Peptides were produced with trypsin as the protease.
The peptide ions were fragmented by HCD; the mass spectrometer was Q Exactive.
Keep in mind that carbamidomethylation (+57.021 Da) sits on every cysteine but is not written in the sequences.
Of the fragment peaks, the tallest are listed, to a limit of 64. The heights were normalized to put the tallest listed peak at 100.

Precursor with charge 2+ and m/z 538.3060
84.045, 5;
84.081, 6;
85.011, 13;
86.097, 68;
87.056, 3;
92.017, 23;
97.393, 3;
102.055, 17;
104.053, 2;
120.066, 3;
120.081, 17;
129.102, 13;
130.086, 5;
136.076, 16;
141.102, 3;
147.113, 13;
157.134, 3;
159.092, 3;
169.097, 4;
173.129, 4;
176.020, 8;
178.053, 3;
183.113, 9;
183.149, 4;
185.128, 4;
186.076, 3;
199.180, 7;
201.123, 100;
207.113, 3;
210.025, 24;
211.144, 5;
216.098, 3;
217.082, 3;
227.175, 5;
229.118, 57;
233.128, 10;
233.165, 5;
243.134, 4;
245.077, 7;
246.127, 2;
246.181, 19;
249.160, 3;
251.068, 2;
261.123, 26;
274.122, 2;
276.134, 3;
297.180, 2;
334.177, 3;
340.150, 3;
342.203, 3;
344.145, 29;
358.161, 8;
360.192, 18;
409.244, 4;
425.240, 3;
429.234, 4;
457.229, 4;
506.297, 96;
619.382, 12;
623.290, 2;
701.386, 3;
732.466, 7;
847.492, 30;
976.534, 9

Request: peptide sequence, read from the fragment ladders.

Precursor neutral mass is 1074.597 Da (m/z 538.3060, charge state 2+).

Start at 19.018 (water plus a proton) and follow the y series from the C-terminus:
y1 147.113: +128.095 = K
y2 246.181: +99.068 = V
y3 409.244: +163.063 = Y
y4 506.297: +97.053 = P
y5 619.382: +113.085 = L/I
y6 732.466: +113.084 = L/I
y7 847.492: +115.026 = D
y8 976.534: +129.042 = E
Remainder from the last y ion to MH+: 99.07 = V

The b ladder begins at 1.007 (a proton) and is read from the N-terminus:
b2 229.118: +228.111 = tentatively D + L/I, or E + V, or M + P, order unknown
b3 344.145: +115.027 = D
b4 457.229: +113.084 = L/I

The peptide comes out as VEDLIPYVK, calculated mass 1074.596 Da. The mass differences alone cannot distinguish L from I.

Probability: 0.99
Matched peaks:
84.05: E-H2O immonium
84.08: K-NH3 immonium
86.10: L/I immonium
102.06: E immonium
129.10: y1-H2O
130.09: y1-NH3
136.08: Y immonium
147.11: y1
183.15: internal-IP-CO
199.18: internal-LI-CO
201.12: a2
211.14: internal-IP
217.08: internal-ED-CO
227.18: internal-LI
229.12: b2
233.13: internal-PY-CO
245.08: internal-ED
246.18: y2
261.12: internal-PY
340.15: internal-EDL-H2O
342.20: internal-DLI
344.15: b3
358.16: internal-EDL
360.19: internal-PYV
409.24: y3
429.23: a4
457.23: b4
506.30: y4
619.38: y5
732.47: y6
847.49: y7
976.53: y8